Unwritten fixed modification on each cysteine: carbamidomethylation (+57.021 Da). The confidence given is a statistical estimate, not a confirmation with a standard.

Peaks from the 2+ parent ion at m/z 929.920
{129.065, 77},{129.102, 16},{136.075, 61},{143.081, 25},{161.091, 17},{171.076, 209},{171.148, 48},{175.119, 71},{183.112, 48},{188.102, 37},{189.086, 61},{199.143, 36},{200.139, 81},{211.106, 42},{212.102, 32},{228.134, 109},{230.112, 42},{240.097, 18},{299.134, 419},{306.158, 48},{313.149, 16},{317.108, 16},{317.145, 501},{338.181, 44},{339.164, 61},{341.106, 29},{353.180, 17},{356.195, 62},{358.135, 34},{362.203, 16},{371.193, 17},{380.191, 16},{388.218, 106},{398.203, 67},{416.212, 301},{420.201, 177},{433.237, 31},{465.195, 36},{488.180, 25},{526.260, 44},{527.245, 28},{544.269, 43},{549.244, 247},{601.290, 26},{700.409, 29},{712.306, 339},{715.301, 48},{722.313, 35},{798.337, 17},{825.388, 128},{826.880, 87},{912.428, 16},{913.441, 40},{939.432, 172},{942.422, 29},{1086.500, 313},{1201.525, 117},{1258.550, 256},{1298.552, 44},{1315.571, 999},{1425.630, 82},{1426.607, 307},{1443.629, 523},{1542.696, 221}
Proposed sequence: STQVQGGDFNLYENMR
Estimated probability: 0.99
Modified residues: none
Formula: C78H119N23O28S
Matched intensity: 86%
Source protein: Dihydropyrimidinase-related protein 5 (DPYSL5, Q9BPU6)
Protein's organism: Homo sapiens
Precursor neutral mass: 1857.825 Da
Residues whose order the peaks leave open: S1-T2
Peak assignments:
immonium Y	136.075
a(2)+	161.091
b(2)-H2O+	171.076
y(1)+	175.119
b(2)+	189.086
internal-QV-CO	200.139
internal-TQ-H2O	212.102
internal-QV	228.134
internal-TQ	230.112
b(3)-H2O+	299.134
y(2)+	306.158
b(3)+	317.145
internal-QGGD	358.135
a(4)+	388.218
b(4)-H2O+	398.203
b(4)+	416.212
y(3)+	420.201
b(5)-H2O+	526.260
b(5)-NH3+	527.245
b(5)+	544.269
y(4)+	549.244
b(6)+	601.290
y(5)+	712.306
y(12)++	722.313
y(6)+	825.388
y(14)-H2O++	826.880
y(7)+	939.432
y(8)+	1086.500
y(9)+	1201.525
y(10)+	1258.550
y(11)-NH3+	1298.552
y(11)+	1315.571
y(12)-NH3+	1426.607
y(12)+	1443.629
y(13)+	1542.696

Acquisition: Species of origin: Homo sapiens. Fragmentation | HCD.